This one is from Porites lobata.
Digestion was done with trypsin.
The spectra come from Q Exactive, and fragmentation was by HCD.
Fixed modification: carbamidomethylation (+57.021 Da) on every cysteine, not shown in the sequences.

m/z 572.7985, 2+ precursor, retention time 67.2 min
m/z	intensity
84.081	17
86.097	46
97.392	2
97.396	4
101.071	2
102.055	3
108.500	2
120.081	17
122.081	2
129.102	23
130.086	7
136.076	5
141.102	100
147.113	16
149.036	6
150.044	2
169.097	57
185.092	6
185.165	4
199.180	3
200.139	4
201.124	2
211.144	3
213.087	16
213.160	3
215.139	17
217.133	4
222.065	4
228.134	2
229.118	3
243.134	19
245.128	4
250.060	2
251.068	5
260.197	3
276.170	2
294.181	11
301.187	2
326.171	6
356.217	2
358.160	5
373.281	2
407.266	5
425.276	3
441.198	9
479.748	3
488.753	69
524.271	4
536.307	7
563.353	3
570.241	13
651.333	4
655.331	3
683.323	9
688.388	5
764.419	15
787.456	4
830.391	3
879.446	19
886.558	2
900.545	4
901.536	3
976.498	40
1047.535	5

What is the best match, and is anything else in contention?
PAPDLDEIFK (secure)

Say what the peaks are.
84.081 -> K-NH3 immonium, 86.097 -> L/I immonium, 102.055 -> E immonium, 120.081 -> F immonium, 129.102 -> y1-H2O, 130.086 -> y1-NH3, 141.102 -> a2, 147.113 -> y1, 169.097 -> b2, 185.092 -> internal PD-CO, 201.124 -> internal DL-CO, 213.087 -> internal PD, 215.139 -> internal EI-CO, 229.118 -> internal DL, 243.134 -> internal EI, 276.170 -> y2-H2O, 294.181 -> y2, 326.171 -> y5++, 358.160 -> internal LDE, 407.266 -> y3, 441.198 -> internal PDLD, 479.748 -> y8-H2O++, 488.753 -> y8++, 524.271 -> y9++, 536.307 -> y4, 570.241 -> internal PDLDE, 651.333 -> y5, 683.323 -> internal PDLDEI, 764.419 -> y6, 879.446 -> y7, 976.498 -> y8, 1047.535 -> y9